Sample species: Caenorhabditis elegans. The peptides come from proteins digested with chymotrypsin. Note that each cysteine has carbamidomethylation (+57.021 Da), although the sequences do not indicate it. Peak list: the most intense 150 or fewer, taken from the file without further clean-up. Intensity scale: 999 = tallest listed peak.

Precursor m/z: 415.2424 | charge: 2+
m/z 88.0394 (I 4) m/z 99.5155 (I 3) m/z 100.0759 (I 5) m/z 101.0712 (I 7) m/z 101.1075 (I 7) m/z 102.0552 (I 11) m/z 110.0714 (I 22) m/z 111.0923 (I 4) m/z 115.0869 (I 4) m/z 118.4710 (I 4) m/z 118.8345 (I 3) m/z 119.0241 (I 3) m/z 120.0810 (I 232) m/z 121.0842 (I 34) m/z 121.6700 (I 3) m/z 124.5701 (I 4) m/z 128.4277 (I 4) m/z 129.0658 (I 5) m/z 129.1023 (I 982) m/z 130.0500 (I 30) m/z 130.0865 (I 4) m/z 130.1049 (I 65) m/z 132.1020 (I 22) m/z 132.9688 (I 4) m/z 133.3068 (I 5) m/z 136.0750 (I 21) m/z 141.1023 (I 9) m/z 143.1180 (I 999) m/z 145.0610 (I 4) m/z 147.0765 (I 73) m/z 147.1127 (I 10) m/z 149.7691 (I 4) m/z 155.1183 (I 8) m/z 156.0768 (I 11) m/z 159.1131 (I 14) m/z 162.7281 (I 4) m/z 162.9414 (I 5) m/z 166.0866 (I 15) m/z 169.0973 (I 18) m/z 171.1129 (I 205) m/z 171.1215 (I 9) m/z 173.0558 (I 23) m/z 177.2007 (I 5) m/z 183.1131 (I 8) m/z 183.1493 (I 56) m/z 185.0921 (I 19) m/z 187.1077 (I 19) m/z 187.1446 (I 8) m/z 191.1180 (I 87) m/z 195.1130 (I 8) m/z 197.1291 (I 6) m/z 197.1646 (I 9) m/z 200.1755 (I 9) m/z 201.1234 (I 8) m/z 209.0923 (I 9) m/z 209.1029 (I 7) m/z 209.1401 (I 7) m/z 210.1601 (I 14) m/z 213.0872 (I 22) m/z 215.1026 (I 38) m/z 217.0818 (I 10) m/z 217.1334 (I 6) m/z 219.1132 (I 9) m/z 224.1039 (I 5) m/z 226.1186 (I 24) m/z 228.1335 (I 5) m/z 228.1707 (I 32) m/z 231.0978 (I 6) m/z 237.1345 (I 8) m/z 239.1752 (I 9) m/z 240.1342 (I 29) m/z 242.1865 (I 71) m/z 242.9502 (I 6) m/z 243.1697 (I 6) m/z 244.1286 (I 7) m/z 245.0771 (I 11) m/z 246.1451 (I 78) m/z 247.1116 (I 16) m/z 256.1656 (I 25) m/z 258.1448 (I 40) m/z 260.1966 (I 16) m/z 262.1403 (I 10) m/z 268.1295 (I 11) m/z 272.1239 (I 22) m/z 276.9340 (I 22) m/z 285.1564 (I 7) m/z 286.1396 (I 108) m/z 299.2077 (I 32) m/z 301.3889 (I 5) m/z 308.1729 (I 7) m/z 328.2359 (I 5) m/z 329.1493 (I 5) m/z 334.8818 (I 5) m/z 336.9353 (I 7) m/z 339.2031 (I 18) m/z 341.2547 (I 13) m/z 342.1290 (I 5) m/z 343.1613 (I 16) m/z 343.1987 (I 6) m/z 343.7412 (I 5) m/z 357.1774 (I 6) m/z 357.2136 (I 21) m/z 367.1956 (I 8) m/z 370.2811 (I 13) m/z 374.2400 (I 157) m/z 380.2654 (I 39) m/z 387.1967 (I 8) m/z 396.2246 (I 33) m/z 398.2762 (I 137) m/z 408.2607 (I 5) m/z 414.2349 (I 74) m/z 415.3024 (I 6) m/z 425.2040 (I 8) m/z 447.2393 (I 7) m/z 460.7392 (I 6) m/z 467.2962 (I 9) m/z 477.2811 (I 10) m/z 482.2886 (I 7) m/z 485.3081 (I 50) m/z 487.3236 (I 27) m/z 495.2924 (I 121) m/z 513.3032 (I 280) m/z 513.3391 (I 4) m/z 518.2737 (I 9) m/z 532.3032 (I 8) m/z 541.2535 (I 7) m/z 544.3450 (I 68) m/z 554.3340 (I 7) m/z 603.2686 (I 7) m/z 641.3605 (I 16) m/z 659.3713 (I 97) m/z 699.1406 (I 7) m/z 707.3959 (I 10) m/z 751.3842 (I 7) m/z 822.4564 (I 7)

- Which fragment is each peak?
  147.0765 y1 +Q, 246.1451 y2 +V, 374.2400 y3 +K, 487.3236 y4 +L, 544.3450 y5 +G, 659.3713 y6 +D, 171.1129 b2 +AV, 286.1396 b3 +D, 343.1613 b4 +G, 129.0658 y1-H2O, 130.0500 y1-NH3, 228.1335 y2-H2O, 357.2136 y3-NH3, 641.3605 y6-H2O, 268.1295 b3-H2O, 143.1180 a2, 258.1448 a3, 145.0610 int. DG-CO, 173.0558 int. DG, 187.1077 int. VD-CO, 200.1755 int. KV-CO, 215.1026 int. VD, 228.1707 int. KV, 242.1865 int. LK, 272.1239 int. VDG, 299.2077 int. GLK, 341.2547 int. LKV, 398.2762 int. GLKV, 414.2349 int. DGLK, 88.0394 immonium D, 101.0712 immonium Q, 101.1075 immonium K

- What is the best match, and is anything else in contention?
  AVDGLKVQ, 0.98